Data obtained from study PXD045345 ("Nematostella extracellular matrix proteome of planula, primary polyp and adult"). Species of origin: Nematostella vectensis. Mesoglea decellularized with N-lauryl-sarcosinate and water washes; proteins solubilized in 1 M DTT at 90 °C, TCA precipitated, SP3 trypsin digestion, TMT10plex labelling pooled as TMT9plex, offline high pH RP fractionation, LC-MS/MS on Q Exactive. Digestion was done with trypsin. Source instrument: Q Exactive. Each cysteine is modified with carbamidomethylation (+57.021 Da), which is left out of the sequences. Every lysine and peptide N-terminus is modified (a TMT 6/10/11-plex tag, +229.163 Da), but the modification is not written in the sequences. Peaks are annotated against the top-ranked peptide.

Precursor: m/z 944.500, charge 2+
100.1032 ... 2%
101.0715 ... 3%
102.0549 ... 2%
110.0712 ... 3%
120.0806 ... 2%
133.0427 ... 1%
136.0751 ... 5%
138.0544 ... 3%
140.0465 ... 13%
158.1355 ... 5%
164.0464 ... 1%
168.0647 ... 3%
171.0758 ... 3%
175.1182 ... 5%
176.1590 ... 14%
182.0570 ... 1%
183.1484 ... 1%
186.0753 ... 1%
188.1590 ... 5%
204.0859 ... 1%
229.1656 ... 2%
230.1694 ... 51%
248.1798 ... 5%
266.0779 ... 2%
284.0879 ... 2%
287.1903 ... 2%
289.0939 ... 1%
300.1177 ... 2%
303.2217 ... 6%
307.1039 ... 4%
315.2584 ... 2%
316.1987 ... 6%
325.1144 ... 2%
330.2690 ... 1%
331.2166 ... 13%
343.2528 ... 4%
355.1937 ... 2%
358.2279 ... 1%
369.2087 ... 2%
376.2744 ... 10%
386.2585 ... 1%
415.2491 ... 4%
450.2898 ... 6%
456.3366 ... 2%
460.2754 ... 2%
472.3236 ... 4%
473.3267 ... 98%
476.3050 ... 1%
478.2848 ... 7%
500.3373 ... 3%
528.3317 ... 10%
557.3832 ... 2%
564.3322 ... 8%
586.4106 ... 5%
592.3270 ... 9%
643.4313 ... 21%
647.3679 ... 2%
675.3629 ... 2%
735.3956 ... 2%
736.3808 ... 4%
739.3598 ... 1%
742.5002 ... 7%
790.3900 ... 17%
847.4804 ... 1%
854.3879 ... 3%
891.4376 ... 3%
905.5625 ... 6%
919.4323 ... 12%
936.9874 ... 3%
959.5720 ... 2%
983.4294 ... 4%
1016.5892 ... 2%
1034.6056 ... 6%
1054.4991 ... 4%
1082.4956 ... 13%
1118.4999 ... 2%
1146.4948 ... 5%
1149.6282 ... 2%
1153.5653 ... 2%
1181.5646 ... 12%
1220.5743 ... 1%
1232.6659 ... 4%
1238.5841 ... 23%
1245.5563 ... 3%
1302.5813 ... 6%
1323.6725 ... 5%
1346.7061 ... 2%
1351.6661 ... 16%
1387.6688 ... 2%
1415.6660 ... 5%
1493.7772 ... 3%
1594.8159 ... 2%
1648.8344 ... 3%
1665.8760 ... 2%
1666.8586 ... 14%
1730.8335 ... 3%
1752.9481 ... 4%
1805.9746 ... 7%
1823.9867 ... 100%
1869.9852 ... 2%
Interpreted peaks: 102.0549 -> E immonium; 120.0806 -> F immonium; 136.0751 -> Y immonium; 230.1694 -> whole tag; 303.2217 -> a1; 331.2166 -> b1; 376.2744 -> y1; 450.2898 -> a2; 460.2754 -> b2-18; 473.3267 -> y2; 478.2848 -> b2; 564.3322 -> a3; 586.4106 -> y3; 592.3270 -> b3; 643.4313 -> y4; 675.3629 -> b4-64; 739.3598 -> b4; 742.5002 -> y5; 790.3900 -> b5-64; 854.3879 -> b5; 905.5625 -> y6; 919.4323 -> b6-64; 983.4294 -> b6; 1016.5892 -> y7-18; 1034.6056 -> y7; 1082.4956 -> b7-64; 1118.4999 -> a7; 1146.4948 -> b7; 1149.6282 -> y8; 1181.5646 -> b8-64; 1232.6659 -> y9-64; 1238.5841 -> b9-64; 1245.5563 -> b8; 1302.5813 -> b9; 1346.7061 -> y10-64; 1351.6661 -> b10-64; 1387.6688 -> a10; 1415.6660 -> b10; 1493.7772 -> y11-64
Potential peptides:
1. TFNM(+15.99)DEYVGLPK | almost certain, 99%
Modifications: oxidation on M4; Chemical formula: C80[13C]8H136N16[15N]2O25S; Calculated monoisotopic mass: 1886.9854 Da; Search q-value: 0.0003; From protein: Glucosamine-6-phosphate isomerase (NEMVEDRAFT_v1g180131, A7RND1); Protein positions: 68-79; Species: Nematostella vectensis; Precursor neutral mass: 1886.985 Da; Order not shown by the fragments: none